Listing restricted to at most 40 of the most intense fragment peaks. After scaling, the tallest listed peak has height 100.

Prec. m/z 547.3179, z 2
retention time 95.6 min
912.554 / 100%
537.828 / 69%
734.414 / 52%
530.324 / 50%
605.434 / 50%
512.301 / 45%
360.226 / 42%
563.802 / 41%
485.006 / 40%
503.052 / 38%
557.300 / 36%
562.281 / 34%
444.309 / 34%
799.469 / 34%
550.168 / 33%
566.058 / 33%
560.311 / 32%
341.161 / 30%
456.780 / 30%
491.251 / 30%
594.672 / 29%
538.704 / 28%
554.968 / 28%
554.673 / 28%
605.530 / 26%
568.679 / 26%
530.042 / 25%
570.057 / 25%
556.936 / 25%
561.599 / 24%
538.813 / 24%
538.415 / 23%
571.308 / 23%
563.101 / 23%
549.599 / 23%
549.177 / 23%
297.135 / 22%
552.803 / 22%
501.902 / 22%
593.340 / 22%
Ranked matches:
- VLFPTQILY: highly likely, 90%
PTMs: none
Chemical formula: C55H84N10O13
Calculated mass: 1092.6219 Da
Explained intensity: 19%
Bond coverage: 3 of 8
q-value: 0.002
Order not shown by the fragments: V1-F3, P4-I7
Peak identities:
| m/z | ion |
|---|---|
| 734.414 | y6 |
| 360.226 | b3 |
| 799.469 | b7 |
| 912.554 | b8 |
| 538.813 | parent-NH3++ |

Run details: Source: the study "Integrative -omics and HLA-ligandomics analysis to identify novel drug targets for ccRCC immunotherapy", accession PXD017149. The sample was obtained from Homo sapiens. The analysis was done without digesting the sample with a protease. Setup: LTQ Orbitrap, CID.